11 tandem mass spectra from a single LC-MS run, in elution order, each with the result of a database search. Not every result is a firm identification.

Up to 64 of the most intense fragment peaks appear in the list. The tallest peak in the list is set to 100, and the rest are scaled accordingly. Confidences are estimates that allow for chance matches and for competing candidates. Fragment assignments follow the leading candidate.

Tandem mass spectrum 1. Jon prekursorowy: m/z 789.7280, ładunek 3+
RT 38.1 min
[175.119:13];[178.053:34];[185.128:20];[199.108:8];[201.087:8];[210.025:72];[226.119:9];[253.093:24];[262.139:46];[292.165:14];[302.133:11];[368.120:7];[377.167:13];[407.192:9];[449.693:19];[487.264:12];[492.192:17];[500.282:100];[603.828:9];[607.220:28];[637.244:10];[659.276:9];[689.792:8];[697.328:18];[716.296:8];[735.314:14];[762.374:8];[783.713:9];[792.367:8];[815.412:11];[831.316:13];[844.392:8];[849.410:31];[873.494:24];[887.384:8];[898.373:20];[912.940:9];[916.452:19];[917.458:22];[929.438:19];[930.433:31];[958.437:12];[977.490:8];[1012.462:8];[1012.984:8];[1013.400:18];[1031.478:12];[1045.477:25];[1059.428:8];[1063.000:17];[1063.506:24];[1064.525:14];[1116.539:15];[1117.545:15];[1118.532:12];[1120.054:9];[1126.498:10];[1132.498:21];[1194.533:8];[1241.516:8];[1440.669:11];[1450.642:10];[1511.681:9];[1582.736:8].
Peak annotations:
- 175.12: y1
- 302.13: int. TAE
- 500.28: y4
- 762.37: y6
- 783.71: prec-H2O^3
- 849.41: y7
- 912.94: y17^2
- 977.49: y8
- 1012.98: y19^2
- 1063.51: y20^2
- 1064.53: y9
- 1120.05: y21^2
- 1440.67: y13
- 1511.68: y14
- 1582.74: y15
Interpretation: KITAELQ(deam)AASSSDSKSFDPVER (good)

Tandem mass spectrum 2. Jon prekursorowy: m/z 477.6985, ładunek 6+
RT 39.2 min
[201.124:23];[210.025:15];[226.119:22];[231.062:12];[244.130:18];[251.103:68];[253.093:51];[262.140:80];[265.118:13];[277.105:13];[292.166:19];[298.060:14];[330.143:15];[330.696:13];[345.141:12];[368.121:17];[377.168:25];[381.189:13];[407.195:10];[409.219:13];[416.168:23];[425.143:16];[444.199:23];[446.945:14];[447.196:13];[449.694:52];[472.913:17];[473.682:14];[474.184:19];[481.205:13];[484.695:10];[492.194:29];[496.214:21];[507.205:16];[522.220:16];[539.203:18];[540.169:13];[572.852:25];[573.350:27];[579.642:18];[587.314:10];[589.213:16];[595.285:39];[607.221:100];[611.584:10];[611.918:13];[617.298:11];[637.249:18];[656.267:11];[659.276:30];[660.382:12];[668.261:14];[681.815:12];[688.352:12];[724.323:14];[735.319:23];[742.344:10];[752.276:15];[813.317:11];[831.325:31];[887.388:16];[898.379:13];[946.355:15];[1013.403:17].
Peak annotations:
- 449.69: y7^2
- 522.22: y4-NH3
- 637.25: y5-NH3
- 735.32: y12-NH3^2
- 898.38: y7
Interpretation: MDSSTSSISSSSSEDIC(cam)SIFPDC(cam)GFR isolated at M+2 (speculative) or NDSSTEEDSDEEGDEGKM(ox)IGWMDLR (speculative)
More than one sequence is compatible with the scan.

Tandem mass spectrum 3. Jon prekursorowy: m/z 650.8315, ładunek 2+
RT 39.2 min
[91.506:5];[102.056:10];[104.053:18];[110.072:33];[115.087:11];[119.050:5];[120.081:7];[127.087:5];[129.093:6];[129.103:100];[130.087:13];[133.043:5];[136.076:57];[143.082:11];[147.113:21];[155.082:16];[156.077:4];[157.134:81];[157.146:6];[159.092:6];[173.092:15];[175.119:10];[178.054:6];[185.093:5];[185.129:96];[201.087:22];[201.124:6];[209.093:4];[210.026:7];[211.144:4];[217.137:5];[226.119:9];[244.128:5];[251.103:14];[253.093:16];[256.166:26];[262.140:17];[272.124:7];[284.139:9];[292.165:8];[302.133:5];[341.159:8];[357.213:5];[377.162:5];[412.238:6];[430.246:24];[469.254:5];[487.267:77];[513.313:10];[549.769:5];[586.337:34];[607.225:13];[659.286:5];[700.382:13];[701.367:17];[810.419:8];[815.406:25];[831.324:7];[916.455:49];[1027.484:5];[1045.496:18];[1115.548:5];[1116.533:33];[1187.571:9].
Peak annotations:
- 102.06: immonium E
- 115.09: int. AA-CO
- 127.09: int. GP-CO
- 129.10: y1-H2O
- 130.09: y1-NH3
- 143.08: int. AA
- 147.11: y1
- 155.08: int. GP
- 157.13: a2
- 159.09: immonium W
- 173.09: int. AE-CO
- 185.13: b2
- 201.09: int. AE
- 256.17: b3
- 272.12: int. AAE
- 284.14: int. PW
- 302.13: int. AET
- 341.16: int. GPW
- 412.24: y3-H2O
- 430.25: y3
- 469.25: y4-H2O
- 487.27: y4
- 549.77: y10-H2O^2
- 586.34: y5
- 700.38: y6
- 815.41: y7
- 916.46: y8
- 1027.48: y9-H2O
- 1045.50: y9
- 1116.53: y10
- 1187.57: y11
Interpretation: LAAETN(deam)NVGPWK (tentative) or LAAETNN(deam)VGPWK (tentative)
The doubt is over which residue is modified.

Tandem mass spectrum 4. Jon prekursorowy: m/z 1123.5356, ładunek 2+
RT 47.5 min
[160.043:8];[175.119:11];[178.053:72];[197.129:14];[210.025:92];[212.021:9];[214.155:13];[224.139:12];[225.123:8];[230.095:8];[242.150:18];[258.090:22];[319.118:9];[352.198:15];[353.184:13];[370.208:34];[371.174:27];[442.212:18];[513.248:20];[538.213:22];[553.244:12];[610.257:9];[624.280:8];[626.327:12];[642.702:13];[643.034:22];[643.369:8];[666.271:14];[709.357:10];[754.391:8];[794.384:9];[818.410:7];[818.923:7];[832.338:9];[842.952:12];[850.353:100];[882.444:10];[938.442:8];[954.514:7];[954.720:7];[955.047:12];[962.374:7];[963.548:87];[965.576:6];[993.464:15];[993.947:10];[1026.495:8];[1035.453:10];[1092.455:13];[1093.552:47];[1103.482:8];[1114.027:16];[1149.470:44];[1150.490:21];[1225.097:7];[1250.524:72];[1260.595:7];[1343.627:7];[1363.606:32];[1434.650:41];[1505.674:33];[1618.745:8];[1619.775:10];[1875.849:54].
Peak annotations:
- 214.16: a2
- 224.14: b2-H2O
- 225.12: b2-NH3
- 230.10: int. PC(cam)-CO
- 242.15: b2
- 258.09: int. PC(cam)
- 352.20: b3-H2O
- 353.18: b3-NH3
- 370.21: b3
- 371.17: int. PC(cam)L
- 442.21: int. PC(cam)LA
- 513.25: int. PC(cam)LAA
- 538.21: y4
- 610.26: b5-NH3
- 666.27: y6
- 794.38: b7-NH3
- 832.34: y8-H2O
- 850.35: y8
- 882.44: b8
- 938.44: y19^2
- 993.46: y20-H2O^2
- 993.95: y20-NH3^2
- 1035.45: y10
- 1092.46: y11
- 1114.03: prec-H2O^2
- 1149.47: y12
- 1250.52: y13
- 1363.61: y14
- 1434.65: y15
- 1505.67: y16
- 1618.75: y17
- 1619.78: b17-NH3
- 1875.85: y19
Interpretation: QLQPC(cam)LAAITGGGQPSGAC(cam)C(cam)AK isolated at M+1 (firm)

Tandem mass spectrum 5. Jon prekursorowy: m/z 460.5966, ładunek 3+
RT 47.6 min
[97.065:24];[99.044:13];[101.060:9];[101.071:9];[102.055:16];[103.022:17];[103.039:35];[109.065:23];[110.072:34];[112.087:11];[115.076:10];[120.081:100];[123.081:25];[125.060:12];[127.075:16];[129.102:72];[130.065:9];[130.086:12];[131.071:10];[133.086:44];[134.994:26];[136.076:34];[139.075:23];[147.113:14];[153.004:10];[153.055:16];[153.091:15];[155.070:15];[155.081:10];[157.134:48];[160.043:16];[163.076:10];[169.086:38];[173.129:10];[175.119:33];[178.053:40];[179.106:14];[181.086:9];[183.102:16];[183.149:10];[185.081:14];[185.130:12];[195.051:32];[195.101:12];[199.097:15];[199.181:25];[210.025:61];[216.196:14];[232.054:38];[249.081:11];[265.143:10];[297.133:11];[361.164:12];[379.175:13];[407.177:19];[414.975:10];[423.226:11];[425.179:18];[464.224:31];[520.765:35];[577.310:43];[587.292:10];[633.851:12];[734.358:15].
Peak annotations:
- 102.06: immonium E
- 110.07: immonium H
- 112.09: immonium R-NH3
- 175.12: y1
- 199.18: a2
- 464.22: y8^2
- 520.77: y9^2
- 577.31: y10^2
- 633.85: y11^2
Interpretation: IILLTGRDEGHR (good)

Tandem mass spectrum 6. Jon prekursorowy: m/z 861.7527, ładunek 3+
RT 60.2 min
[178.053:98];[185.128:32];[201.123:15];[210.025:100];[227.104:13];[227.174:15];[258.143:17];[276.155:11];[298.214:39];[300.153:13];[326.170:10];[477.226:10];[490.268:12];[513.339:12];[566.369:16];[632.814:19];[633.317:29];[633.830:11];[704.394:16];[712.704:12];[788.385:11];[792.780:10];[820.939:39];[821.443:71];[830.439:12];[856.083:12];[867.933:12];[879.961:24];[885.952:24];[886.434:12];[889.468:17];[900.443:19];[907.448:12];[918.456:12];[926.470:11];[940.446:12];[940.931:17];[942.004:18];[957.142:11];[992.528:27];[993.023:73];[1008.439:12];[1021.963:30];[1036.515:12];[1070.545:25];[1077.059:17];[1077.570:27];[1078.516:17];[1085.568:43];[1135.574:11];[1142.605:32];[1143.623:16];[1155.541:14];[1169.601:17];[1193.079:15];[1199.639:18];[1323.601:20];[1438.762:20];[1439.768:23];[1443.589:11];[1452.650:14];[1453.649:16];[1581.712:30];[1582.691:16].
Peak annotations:
- 258.14: y2-H2O
- 276.16: y2
- 704.39: b6
- 856.08: prec-NH3^3
- 889.47: b8
- 918.46: y7-NH3
- 940.45: y16^2
- 1021.96: y17^2
- 1078.52: y18^2
- 1323.60: y11
- 1452.65: y12
- 1453.65: y12 isotope
- 1581.71: y13
Interpretation: KADLLYNAIEESN(-nh3)GFFRC(cam)PVEK (speculative)

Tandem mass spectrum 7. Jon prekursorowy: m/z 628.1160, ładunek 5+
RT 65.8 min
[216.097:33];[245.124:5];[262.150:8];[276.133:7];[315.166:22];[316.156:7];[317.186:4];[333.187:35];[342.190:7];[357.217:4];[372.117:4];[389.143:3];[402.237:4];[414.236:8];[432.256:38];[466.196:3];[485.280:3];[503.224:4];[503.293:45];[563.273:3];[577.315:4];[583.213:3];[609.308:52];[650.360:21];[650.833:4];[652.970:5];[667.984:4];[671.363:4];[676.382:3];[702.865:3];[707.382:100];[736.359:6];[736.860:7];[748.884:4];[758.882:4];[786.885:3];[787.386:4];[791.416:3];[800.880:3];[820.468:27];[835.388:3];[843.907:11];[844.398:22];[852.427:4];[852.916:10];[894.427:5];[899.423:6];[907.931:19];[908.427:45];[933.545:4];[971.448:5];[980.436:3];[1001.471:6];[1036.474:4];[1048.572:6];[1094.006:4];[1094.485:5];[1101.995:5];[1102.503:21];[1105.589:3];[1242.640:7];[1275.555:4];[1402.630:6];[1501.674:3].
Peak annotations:
- 216.10: b2
- 245.12: y2-NH3
- 262.15: y2
- 276.13: int. GFA
- 315.17: b3
- 316.16: y3-NH3
- 333.19: y3
- 389.14: int. WSD
- 414.24: b4
- 432.26: y4
- 485.28: y5-H2O
- 503.29: y5
- 563.27: b16^3
- 650.36: y6
- 667.98: b18^3
- 671.36: b6
- 707.38: y7
- 786.89: b15^2
- 787.39: b15^2 isotope
- 820.47: y8
- 835.39: b16-H2O^2
- 844.40: b16^2
- 852.92: y16-H2O^2
- 899.42: b17-H2O^2
- 908.43: b17^2
- 933.55: y9
- 1001.47: b18^2
- 1036.47: b19-NH3^2
- 1048.57: y10
- 1102.50: b20^2
- 1105.59: b10
- 1242.64: b11
Interpretation: SQVVKEGYTIHGN(deam)TGDQWSDLLGFAVASR (fair)

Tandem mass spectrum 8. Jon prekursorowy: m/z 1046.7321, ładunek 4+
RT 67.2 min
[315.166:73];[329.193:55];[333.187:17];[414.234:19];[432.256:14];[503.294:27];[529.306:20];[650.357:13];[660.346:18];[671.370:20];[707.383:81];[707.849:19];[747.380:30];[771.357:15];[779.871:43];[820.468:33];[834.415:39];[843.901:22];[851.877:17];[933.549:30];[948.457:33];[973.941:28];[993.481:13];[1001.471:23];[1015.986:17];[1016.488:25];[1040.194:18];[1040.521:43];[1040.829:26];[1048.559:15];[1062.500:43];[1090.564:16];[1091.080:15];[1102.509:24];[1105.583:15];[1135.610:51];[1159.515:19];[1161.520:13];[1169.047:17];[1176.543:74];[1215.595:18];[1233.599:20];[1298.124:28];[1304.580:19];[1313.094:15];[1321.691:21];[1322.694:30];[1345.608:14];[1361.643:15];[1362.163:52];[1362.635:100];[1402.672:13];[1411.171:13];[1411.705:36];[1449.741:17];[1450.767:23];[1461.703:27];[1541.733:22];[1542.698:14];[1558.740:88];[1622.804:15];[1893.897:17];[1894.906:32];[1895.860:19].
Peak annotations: no assignments
Interpretation: none found

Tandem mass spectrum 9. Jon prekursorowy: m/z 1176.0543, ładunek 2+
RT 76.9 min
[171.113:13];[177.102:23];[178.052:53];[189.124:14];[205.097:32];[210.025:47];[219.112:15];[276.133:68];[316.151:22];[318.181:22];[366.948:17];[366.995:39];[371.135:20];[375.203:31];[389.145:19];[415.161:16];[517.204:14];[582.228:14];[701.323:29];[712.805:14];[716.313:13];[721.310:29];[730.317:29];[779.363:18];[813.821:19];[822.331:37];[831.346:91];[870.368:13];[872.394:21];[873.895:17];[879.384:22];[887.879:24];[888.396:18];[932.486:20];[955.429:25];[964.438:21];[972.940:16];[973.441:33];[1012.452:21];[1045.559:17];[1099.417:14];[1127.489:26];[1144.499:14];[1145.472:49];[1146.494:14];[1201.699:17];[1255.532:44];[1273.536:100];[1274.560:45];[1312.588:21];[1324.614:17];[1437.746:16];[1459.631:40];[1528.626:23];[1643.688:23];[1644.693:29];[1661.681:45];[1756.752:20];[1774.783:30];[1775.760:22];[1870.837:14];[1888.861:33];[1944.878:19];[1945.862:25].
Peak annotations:
- 171.11: y2-H2O
- 177.10: int. GF-CO
- 189.12: y2
- 205.10: int. GF
- 219.11: int. FA
- 276.13: int. GFA
- 316.15: int. SDL
- 318.18: int. LGF
- 371.14: int. WSD-H2O
- 375.20: int. GFAV
- 389.15: int. WSD
- 517.20: int. DQWS
- 701.32: b6
- 721.31: b13-H2O^2
- 730.32: b13^2
- 822.33: b15-H2O^2
- 831.35: b15^2
- 872.39: b8
- 879.38: b16-NH3^2
- 887.88: b16^2
- 955.43: b9-H2O
- 964.44: b18-NH3^2
- 972.94: b18^2
- 973.44: b9
- 1012.45: b10-H2O
- 1127.49: b11-H2O
- 1145.47: b11
- 1255.53: b12-H2O
- 1273.54: b12
- 1459.63: b13
- 1528.63: b14-H2O
- 1643.69: b15-H2O
- 1644.69: b15-H2O isotope
- 1661.68: b15
- 1756.75: b16-H2O
- 1774.78: b16
- 1870.84: b17-NH3
- 1944.88: b18
Interpretation: EGYTIHGNTGDQWSDLLGFAVA (good)

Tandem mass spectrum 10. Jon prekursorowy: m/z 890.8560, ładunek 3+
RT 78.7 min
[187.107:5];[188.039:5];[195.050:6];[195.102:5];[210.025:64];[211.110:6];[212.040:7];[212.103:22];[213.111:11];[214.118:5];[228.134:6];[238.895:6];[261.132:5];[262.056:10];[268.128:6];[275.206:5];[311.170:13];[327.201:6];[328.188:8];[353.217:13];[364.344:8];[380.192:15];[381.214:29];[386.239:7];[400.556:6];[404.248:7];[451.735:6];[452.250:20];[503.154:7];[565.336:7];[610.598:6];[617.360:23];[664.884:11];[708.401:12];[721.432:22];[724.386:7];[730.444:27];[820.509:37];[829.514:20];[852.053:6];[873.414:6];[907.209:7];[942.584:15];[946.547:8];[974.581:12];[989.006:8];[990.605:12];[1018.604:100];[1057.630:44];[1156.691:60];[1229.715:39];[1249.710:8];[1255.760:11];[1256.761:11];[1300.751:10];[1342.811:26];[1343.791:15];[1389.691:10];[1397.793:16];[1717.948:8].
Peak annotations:
- 187.11: int. VS
- 211.11: b2
- 212.10: int. PN
- 214.12: int. NV
- 228.13: int. IN
- 268.13: b3
- 275.21: y2
- 311.17: int. PNV
- 327.20: int. VIN
- 328.19: int. VDL
- 353.22: a4
- 381.21: b4
- 386.24: y3-H2O
- 404.25: y3
- 452.25: b5
- 565.34: b6
- 617.36: y5
- 664.88: b13^2
- 708.40: b14^2
- 721.43: b7
- 730.44: y6
- 820.51: b8
- 829.51: y7
- 942.58: y8
- 990.61: a10
- 1018.60: b10
- 1057.63: y9
- 1156.69: y10
- 1229.72: b12
- 1255.76: y11
- 1256.76: y11 isotope
- 1342.81: y12
- 1397.79: b14-H2O
Interpretation: LN(-nh3)GIALRVPTPNVSVVDLVINVEKK (tentative)

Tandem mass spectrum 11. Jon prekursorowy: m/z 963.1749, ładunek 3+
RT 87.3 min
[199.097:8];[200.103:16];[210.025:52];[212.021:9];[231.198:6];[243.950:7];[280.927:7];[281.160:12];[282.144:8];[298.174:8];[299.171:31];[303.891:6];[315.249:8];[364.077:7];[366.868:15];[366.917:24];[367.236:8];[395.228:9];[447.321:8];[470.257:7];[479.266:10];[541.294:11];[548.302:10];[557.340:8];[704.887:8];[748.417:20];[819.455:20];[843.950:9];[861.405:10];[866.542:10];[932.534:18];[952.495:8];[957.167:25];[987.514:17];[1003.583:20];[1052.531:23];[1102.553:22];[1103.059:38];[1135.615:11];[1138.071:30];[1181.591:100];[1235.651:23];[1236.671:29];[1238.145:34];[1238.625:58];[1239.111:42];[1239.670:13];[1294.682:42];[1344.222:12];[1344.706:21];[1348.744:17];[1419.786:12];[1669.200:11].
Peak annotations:
- 200.10: b2
- 281.16: b3-H2O
- 282.14: b3-NH3
- 299.17: b3
- 395.23: b4-NH3
- 843.95: y14^2
- 957.17: prec-NH3^3
- 987.51: y17^2
- 1102.55: y19^2
- 1103.06: y19^2 isotope
- 1138.07: y20^2
- 1181.59: y21^2
- 1238.15: y22^2
- 1294.68: y23^2
- 1344.22: y24^2
Interpretation: QAVLLSATEASEMILRVDEIITC(cam)APR isolated at M+1 (good)

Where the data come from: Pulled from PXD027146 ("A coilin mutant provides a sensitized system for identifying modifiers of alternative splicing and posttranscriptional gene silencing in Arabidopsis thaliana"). The sample under study is from Arabidopsis thaliana. Digestion enzyme: trypsin. Precursors were fragmented using HCD; instrument: Q Exactive.